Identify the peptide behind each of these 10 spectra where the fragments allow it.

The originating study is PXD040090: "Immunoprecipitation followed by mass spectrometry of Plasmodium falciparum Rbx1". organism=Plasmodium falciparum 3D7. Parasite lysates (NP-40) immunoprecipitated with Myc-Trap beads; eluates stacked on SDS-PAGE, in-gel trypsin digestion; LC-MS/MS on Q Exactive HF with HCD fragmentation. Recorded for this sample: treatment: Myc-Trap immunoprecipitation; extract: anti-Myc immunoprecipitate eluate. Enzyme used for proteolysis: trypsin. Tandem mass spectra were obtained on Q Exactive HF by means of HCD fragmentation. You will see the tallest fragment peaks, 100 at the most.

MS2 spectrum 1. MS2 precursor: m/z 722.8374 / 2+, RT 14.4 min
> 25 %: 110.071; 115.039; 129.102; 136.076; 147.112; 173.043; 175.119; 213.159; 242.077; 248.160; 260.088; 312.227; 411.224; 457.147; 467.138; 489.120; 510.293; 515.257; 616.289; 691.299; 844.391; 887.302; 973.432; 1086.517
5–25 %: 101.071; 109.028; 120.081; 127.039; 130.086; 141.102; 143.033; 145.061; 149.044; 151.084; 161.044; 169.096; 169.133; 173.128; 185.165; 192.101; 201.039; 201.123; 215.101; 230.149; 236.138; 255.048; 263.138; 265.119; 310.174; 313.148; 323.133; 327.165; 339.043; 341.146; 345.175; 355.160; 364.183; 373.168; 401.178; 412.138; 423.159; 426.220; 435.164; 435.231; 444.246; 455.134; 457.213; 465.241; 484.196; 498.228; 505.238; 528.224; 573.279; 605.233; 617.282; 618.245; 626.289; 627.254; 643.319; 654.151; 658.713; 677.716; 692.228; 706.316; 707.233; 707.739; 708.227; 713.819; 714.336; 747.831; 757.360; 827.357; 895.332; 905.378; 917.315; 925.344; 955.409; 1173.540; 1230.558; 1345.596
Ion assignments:
  175.119 y1 +R
  515.257 y4 +PNE
  643.319 y5 +Q
  757.360 y6 +N
  844.391 y7 +S
  973.432 y8 +E
  1086.517 y9 +I
  1173.540 y10 +S
  1230.558 y11 +G
  1345.596 y12 +N[Deamidated]
  215.101 b2 +VN[Deamidated]
  401.178 y3-NH3
  498.228 y4-NH3
  626.289 y5-NH3
  827.357 y7-NH3
  341.146 b4-H2O
  242.077 internal N[Deamidated]GS-H2O
  260.088 internal N[Deamidated]GS
  101.071 imm. Q
Peptide matches:
* VN[Deamidated]GSIESNQPNER (confident, 99%)
Theoretical neutral mass: 1443.6590 Da
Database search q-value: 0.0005

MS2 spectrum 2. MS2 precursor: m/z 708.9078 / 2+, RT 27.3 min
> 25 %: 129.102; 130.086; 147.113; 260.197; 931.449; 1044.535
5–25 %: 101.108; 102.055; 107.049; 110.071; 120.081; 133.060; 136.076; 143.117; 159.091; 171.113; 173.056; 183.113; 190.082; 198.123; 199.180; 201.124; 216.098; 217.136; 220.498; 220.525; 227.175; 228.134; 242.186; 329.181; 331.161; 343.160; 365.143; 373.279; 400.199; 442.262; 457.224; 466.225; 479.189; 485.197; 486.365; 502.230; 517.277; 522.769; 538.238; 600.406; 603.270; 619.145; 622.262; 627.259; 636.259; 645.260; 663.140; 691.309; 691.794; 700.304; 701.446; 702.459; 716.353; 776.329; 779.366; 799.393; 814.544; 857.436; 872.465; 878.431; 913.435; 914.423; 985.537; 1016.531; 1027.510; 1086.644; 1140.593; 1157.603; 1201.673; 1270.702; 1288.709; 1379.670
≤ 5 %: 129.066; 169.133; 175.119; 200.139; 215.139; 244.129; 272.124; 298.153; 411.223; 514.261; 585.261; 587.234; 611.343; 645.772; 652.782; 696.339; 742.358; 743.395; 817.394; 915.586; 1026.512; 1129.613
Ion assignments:
  147.113 y1 +K
  260.197 y2 +L
  373.279 y3 +L
  486.365 y4 +I
  600.406 y5 +N
  701.446 y6 +T
  814.544 y7 +L
  915.586 y8 +T
  1086.644 y10 +GN
  1201.673 y11 +N[Deamidated]
  1288.709 y12 +S
  331.161 b3 +KSN[Deamidated]
  502.230 b5 +GN
  603.270 b6 +T
  716.353 b7 +L
  817.394 b8 +T
  931.449 b9 +N
  466.225 b9++
  1044.535 b10 +I
  522.769 b10++
  1157.603 b11 +L
  1270.702 b12 +L
  129.102 y1-H2O
  130.086 y1-NH3
  242.186 y2-H2O
  198.123 b2-H2O
  485.197 b5-NH3
  585.261 b6-H2O
  799.393 b8-H2O
  400.199 b8-H2O++
  913.435 b9-H2O
  914.423 b9-NH3
  457.224 b9-H2O++
  1026.512 b10-H2O
  1027.510 b10-NH3
  514.261 b10-NH3++
  1140.593 b11-NH3
  101.108 a1
  1016.531 a10
  1129.613 a11
  173.056 internal N[Deamidated]G
  199.180 internal IL-CO
  200.139 internal NI-CO
  215.139 internal TL
  216.098 internal NT
  227.175 internal IL
  228.134 internal NI
  329.181 internal NTL
  442.262 internal LTNI
Peptide matches:
* KSN[Deamidated]GNTLTNILLK (confident, 98%)
Theoretical neutral mass: 1415.7984 Da
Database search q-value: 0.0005

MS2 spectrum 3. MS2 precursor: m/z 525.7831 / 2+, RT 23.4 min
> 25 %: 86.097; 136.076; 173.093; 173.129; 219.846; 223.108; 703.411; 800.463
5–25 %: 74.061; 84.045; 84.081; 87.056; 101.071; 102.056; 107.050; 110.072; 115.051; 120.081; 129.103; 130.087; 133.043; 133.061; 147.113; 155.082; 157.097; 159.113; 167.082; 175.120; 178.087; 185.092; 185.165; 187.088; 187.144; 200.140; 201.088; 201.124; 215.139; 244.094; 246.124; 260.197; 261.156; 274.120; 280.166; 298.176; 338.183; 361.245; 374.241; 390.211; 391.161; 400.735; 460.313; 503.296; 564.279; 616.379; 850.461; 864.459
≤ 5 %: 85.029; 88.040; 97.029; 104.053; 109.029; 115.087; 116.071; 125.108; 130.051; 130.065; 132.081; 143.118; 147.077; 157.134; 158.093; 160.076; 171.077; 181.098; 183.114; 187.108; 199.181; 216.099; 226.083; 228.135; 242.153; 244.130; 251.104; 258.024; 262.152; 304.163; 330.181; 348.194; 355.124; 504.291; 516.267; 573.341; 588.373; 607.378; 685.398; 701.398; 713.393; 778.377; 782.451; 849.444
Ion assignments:
  147.113 y1 +K
  261.156 y3 +GG
  374.241 y4 +I
  588.373 y6 +TL
  849.444 y8 +C[Carbamidomethyl]T
  201.124 b2 +SI
  129.103 y1-H2O
  130.087 y1-NH3
  187.108 y2-NH3
  244.130 y3-NH3
  183.114 b2-H2O
  173.129 a2
  74.061 imm. T
  84.081 imm. K-NH3
  86.097 imm. L/I
  133.043 imm. C(cam)
Peptide matches:
* SIC[Carbamidomethyl]TTLIGGK picked at isotope +1 (unlikely, 30%)
* SLEKAM[Oxidation]LSR (unlikely, 5%)
More than one peptide fits the precursor and some of the fragments.

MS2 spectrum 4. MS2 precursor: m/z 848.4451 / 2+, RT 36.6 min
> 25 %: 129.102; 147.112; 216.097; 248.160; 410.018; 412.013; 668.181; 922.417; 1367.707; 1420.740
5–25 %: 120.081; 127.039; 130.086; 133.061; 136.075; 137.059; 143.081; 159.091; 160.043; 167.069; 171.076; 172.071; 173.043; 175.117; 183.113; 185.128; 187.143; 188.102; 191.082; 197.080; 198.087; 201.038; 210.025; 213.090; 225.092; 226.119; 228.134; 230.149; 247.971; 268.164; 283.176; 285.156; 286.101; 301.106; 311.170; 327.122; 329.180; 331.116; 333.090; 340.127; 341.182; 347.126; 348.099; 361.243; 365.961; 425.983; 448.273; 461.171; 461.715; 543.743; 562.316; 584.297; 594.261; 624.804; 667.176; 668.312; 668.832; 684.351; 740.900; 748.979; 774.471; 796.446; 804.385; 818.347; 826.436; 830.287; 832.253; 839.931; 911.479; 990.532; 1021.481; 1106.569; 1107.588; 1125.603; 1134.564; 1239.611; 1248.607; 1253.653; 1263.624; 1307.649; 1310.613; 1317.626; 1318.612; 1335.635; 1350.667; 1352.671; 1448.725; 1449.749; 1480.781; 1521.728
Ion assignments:
  147.112 y1 +K
  248.160 y2 +T
  361.243 y3 +I
  448.273 y4 +S
  562.316 y5 +N
  774.471 y7 +VL
  911.479 y8 +D[Cation:Na]
  1125.603 y10 +TI
  1253.653 y11 +Q
  1367.707 y12 +N
  684.351 y12++
  1480.781 y13 +I
  740.900 y13++
  216.097 b2 +NT
  329.180 b3 +I
  922.417 b8
  1021.481 b9 +V
  1134.564 b10 +L
  1248.607 b11 +N
  1335.635 b12 +S
  1448.725 b13 +I
  129.102 y1-H2O
  130.086 y1-NH3
  230.149 y2-H2O
  1107.588 y10-H2O
  1350.667 y12-NH3
  198.087 b2-H2O
  311.170 b3-H2O
  1317.626 b12-H2O
  1318.612 b12-NH3
  188.102 a2
  1106.569 a10
  1307.649 a12
  1420.740 a13
  839.931 prec-NH3++
  228.134 internal IN
Peptide matches:
* NTINQTIDVLNSITK, carrying a sodium ion in place of a proton (+21.982 Da) at an undetermined site (probable, 90%)

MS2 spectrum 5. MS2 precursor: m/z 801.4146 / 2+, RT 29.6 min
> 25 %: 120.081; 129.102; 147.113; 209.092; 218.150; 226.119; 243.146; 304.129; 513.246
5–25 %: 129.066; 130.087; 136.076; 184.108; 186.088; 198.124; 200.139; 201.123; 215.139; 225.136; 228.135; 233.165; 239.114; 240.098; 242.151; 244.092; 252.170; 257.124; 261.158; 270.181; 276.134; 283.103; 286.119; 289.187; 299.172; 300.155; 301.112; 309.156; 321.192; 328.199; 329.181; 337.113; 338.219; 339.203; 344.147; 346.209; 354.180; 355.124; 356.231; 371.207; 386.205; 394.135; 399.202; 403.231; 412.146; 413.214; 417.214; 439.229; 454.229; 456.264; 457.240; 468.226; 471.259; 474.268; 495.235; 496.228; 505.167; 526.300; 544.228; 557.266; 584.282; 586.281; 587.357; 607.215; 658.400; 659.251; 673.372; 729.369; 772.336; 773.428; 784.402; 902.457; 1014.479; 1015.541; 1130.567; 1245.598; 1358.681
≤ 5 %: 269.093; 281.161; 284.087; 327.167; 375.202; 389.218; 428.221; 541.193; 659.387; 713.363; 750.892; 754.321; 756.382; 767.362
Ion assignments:
  147.113 y1 +K
  261.158 y2 +N
  773.428 y7
  1015.541 y9 +NK
  1130.567 y10 +D
  1245.598 y11 +D
  356.231 b3 +KIN
  471.259 b4 +D
  586.281 b5 +D
  129.102 y1-H2O
  130.087 y1-NH3
  243.146 y2-H2O
  756.382 y7-NH3
  338.219 b3-H2O
  339.203 b3-NH3
  454.229 b4-NH3
Peptide matches:
* KINDDNKIINGDNK picked at isotope +1 (possible, 50%)
* KNLDGKMYNIYNK picked at isotope +1 (unlikely, 20%)
* KNIDDNKIINGDNK picked at isotope +1 (unlikely, 10%)

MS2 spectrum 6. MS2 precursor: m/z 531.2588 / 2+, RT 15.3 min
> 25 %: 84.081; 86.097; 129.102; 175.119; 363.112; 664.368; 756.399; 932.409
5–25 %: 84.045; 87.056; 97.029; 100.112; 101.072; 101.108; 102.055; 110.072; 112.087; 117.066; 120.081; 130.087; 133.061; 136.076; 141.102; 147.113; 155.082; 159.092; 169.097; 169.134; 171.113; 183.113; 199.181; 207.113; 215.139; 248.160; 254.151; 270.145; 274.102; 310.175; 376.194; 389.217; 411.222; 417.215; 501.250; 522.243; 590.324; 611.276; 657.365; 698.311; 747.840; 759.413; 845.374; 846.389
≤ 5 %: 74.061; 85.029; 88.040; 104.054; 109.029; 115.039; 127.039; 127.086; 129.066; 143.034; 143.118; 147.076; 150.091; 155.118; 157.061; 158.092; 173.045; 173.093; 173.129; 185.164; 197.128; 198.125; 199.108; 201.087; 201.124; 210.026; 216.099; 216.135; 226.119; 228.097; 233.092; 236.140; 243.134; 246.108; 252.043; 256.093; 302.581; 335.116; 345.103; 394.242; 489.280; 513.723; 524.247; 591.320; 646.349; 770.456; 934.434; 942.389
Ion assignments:
  175.119 y1 +R
  524.247 y4 +SFD
  611.276 y5 +S
  698.311 y6 +S
  845.374 y7 +F
  932.409 y8 +S
  216.135 b2 +KS
  158.092 y1-NH3
  198.125 b2-H2O
  199.108 b2-NH3
  101.108 a1
  522.243 prec-NH3++
  84.081 imm. K-NH3
  88.040 imm. D
  112.087 imm. R-NH3
  120.081 imm. F
Peptide matches:
* KSFSSSFDR picked at isotope +1 (confident, 99%)
Theoretical neutral mass: 1059.4985 Da
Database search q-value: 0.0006

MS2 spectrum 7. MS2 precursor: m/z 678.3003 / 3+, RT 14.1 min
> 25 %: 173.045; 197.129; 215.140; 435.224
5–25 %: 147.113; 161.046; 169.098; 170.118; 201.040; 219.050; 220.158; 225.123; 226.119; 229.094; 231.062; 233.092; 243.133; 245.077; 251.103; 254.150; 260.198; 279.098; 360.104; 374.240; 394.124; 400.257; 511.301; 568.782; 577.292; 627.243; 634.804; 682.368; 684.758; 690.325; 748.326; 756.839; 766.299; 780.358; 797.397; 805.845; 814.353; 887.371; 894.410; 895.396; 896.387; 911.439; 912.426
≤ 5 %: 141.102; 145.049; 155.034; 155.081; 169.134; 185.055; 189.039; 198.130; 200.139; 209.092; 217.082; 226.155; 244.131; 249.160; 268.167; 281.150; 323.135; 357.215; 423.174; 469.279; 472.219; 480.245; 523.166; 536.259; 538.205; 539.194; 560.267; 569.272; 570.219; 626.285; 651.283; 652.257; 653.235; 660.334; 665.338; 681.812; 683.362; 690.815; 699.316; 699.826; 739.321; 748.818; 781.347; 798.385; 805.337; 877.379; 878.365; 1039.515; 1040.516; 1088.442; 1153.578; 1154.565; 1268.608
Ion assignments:
  147.113 y1 +K
  260.198 y2 +I
  374.240 y3 +N
  511.301 y4 +H
  682.368 y6 +GN
  797.397 y7 +D
  911.439 y8 +N
  1039.515 y9 +K
  1153.578 y10 +N
  577.292 y10++
  1268.608 y11 +N[Deamidated]
  634.804 y11++
  699.316 y12++ +E
  756.839 y13++ +D
  814.353 y14++ +D
  243.133 b2 +EI
  357.215 y3-NH3
  665.338 y6-NH3
  780.358 y7-NH3
  894.410 y8-NH3
  568.782 y10-NH3++
  626.285 y11-NH3++
  690.325 y12-H2O++
  690.815 y12-NH3++
  748.326 y13-NH3++
  805.337 y14-H2O++
  805.845 y14-NH3++
  887.371 y15-NH3++
  225.123 b2-H2O
  215.140 a2
  360.104 internal DDE
  394.124 internal YDD
  423.174 internal GNHN
  472.219 internal N[Deamidated]NKN
  523.166 internal YDDE
  1040.516 y9 isotope
Peptide matches:
* EIYDDEN[Deamidated]NKNDGNHNIK (possible, 45%)
* EIYDDENNKN[Deamidated]DGNHNIK (possible, 40%)
The peaks do not settle the modification site.

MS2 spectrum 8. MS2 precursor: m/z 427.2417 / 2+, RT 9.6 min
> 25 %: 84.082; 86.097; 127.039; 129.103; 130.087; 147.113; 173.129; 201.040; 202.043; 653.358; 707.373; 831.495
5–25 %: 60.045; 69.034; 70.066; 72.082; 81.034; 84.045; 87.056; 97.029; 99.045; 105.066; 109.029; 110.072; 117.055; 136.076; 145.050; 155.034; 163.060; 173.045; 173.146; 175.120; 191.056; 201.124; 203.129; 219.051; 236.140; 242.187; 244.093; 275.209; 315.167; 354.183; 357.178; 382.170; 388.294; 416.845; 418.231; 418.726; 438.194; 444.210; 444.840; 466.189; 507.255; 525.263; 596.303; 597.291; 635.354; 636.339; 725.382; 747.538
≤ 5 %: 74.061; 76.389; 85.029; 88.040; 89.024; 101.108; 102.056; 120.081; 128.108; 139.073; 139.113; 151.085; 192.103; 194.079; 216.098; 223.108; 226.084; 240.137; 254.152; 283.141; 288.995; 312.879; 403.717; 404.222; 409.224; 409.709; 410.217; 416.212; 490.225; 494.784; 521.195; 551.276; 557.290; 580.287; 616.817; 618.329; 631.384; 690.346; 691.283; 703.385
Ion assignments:
  147.113 y1 +K
  275.209 y2 +K
  388.294 y3 +L
  653.358 y5 +NE[Cation:Na]
  201.124 b2 +SI
  315.167 b3 +N
  466.189 b4 +E[Cation:Na]
  707.373 b6 +LK
  129.103 y1-H2O
  130.087 y1-NH3
  635.354 y5-H2O
  636.339 y5-NH3
  690.346 b6-NH3
  60.045 a1
  173.129 a2
  438.194 a4
  418.726 prec-NH3++
  507.255 internal NE[Cation:Na]LK
  84.082 imm. K-NH3
  86.097 imm. L/I
  87.056 imm. N
  101.108 imm. K
Peptide matches:
* SINELKK with a sodium ion in place of a proton (+21.982 Da); the site is not settled (probable, 90%)

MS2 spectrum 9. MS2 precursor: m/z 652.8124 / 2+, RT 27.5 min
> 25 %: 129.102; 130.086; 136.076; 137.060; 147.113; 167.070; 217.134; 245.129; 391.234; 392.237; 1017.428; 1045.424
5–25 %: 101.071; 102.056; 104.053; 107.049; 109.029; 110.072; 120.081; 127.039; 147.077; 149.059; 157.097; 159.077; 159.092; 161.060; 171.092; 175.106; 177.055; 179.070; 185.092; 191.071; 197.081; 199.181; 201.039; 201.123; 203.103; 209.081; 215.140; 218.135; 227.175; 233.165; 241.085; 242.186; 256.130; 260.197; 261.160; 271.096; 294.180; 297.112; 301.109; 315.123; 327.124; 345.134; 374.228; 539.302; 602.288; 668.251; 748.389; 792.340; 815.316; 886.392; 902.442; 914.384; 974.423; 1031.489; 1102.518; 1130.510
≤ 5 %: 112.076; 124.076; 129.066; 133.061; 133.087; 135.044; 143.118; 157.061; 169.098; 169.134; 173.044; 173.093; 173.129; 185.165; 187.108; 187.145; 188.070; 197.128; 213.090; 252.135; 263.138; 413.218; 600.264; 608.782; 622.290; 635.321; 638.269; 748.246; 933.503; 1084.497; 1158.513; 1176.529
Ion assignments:
  147.113 y1 +K
  260.197 y2 +L
  391.234 y3 +M
  1031.489 y8
  1102.518 y9 +A
  602.288 y10++ +T
  203.103 b2 +TT
  668.251 b6
  815.316 b7 +F
  914.384 b8 +V
  1045.424 b9 +M
  1158.513 b10 +L
  129.102 y1-H2O
  130.086 y1-NH3
  242.186 y2-H2O
  1084.497 y9-H2O
  185.092 b2-H2O
  256.130 b3-H2O
  175.106 a2
  886.392 a8
  1017.428 a9
  1130.510 a10
  102.056 imm. E
  104.053 imm. M
  120.081 imm. F
Peptide matches:
* TTAENEFVMLK + a sodium ion in place of a proton (+21.982 Da) (site open) (probable, 90%)

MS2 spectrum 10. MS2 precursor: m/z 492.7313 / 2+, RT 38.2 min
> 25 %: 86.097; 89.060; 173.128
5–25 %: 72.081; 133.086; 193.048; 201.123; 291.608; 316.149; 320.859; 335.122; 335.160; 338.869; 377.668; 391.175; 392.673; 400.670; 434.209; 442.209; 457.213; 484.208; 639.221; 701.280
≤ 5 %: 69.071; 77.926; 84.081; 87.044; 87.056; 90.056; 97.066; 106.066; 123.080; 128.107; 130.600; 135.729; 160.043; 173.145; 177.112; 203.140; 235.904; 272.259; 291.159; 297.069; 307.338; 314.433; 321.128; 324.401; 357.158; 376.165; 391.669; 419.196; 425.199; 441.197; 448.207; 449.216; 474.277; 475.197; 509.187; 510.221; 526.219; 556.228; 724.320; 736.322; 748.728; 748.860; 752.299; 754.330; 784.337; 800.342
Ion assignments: nothing assigned
Peptide matches: no peptide assigned